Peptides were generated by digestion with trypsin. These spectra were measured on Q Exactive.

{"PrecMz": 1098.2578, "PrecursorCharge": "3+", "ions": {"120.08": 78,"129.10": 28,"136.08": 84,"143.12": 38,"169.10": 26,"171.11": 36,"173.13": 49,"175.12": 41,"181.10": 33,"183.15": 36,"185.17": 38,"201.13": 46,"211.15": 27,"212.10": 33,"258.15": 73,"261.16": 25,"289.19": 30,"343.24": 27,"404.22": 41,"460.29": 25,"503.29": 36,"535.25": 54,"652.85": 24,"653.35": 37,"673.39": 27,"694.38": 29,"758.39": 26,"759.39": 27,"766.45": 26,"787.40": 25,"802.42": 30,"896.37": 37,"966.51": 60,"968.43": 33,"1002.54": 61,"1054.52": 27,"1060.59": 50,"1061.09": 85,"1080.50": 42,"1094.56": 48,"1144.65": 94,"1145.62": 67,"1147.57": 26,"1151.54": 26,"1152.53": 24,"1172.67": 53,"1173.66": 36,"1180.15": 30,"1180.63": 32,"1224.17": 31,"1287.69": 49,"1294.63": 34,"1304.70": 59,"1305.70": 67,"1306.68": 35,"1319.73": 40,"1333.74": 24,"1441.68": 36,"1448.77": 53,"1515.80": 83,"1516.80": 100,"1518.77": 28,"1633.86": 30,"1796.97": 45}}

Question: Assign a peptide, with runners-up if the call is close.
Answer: SIGINSFGASAPAPLLYK[+57.0215]EFGITVEAVVDAAK [0.90]

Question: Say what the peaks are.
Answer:
- 120.08: imm F
- 129.10: y_1-18
- 136.08: imm Y
- 173.13: a_2
- 201.13: b_2
- 258.15: b_3
- 289.19: y_3
- 404.22: y_4
- 503.29: y_5
- 673.39: y_7
- 758.39: b_8-18
- 802.42: y_8
- 1002.54: y_10
- 1060.59: y_19^2
- 1061.09: y_19^2 M+1
- 1144.65: y_21^2
- 1172.67: y_12
- 1180.15: y_22^2
- 1287.69: y_25^2
- 1319.73: y_13
- 1448.77: y_14
- 1633.86: y_15
- 1796.97: y_16

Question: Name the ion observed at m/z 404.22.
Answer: m/z 404.22 is assigned as y_4, that is, the last 4 residues (DAAK), charge 1+.

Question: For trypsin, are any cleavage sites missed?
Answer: Missed sites: 0.

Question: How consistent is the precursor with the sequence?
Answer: Error +3.8 ppm vs. calculated m/z 1098.2536.